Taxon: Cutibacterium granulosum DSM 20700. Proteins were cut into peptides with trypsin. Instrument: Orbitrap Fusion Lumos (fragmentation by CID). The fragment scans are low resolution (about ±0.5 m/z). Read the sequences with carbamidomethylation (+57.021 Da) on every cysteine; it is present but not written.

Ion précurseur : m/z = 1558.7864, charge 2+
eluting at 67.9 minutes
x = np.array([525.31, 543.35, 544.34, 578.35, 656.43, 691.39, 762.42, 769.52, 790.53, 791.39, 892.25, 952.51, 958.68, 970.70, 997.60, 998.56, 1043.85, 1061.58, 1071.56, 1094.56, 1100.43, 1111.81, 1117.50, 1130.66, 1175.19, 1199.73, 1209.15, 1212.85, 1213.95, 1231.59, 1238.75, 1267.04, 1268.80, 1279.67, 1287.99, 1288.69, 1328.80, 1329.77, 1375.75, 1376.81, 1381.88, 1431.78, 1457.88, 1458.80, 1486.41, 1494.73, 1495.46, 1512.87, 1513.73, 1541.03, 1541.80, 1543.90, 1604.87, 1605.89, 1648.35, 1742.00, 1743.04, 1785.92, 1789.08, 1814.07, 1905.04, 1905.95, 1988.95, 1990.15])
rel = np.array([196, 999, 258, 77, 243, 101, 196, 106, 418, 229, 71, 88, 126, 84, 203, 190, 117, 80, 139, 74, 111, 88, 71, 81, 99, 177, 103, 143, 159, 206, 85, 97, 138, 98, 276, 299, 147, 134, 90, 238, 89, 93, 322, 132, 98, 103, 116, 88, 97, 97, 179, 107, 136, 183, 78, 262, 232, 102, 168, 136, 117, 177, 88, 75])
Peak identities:
y5 543.35
y5 isotope 544.34
b4 578.35
y6 656.43
b5 691.39
a6 762.42
y7 769.52
b6 790.53
b6 isotope 791.39
b8 958.68
y9 997.60
b9 1071.56
y10-NH3 1094.56
y10 1111.81
b10 1199.73
y11 1212.85
y21 2+ 1213.95
b11 1328.80
b11 isotope 1329.77
y12 1375.75
b12 1457.88
b12 isotope 1458.80
y13 1512.87
y13 isotope 1513.73
b13 1604.87
b14 1742.00
b14 isotope 1743.04
y15 1789.08
b15 1905.04
b16-NH3 1988.95
b16-NH3 isotope 1990.15
Top candidate: YREEIVPALQEEFHYTNPMLIPGLEK
Match confidence: fairly confident, 90%
PTMs: none; Share of listed intensity explained: 58%; Backbone bonds with an ion: 16 of 25; Organism: Cutibacterium granulosum; Observed mass: 3115.558 Da; Stretches of unproven order: Y1-E4, P7-A8, P18-M19, P22-K26